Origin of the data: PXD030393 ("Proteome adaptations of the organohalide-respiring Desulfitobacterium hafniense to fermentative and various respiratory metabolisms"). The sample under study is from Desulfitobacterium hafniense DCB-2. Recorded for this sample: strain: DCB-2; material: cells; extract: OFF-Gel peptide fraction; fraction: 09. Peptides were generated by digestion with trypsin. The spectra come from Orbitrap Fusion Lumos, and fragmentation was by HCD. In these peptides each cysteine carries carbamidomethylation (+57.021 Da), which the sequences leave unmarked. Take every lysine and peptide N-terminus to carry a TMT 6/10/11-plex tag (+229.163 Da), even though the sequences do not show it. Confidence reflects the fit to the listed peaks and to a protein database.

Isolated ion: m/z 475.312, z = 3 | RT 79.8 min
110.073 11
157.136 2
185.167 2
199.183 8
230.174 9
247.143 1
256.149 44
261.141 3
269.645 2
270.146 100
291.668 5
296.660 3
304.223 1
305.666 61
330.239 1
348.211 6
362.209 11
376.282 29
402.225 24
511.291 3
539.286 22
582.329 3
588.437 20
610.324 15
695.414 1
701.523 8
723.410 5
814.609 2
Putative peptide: GDHALILVK
P(correct): 0.99
Modified residues: only the fixed ones | Calculated mass: 1422.8964 Da | Protein: Ig domain protein (Dhaf_4481, B8FWI4) | Residues: 274-282 | Organism: Desulfitobacterium hafniense | Precursor neutral mass: 1422.914 Da | Residues whose order the peaks leave open: G1-D2, L7-V8
Fragment matches: y1 (376.282); y3 (588.437); y4 (701.523); y5 (814.609); b2 (402.225); b3 (539.286); b3^2 (270.146); b4 (610.324); b4^2 (305.666); b5 (723.410); b5^2 (362.209); b3-H2O^2 (261.141); b4-H2O^2 (296.660); a3 (511.291); a4 (582.329); a5 (695.414); immonium H (110.073); whole tag (230.174)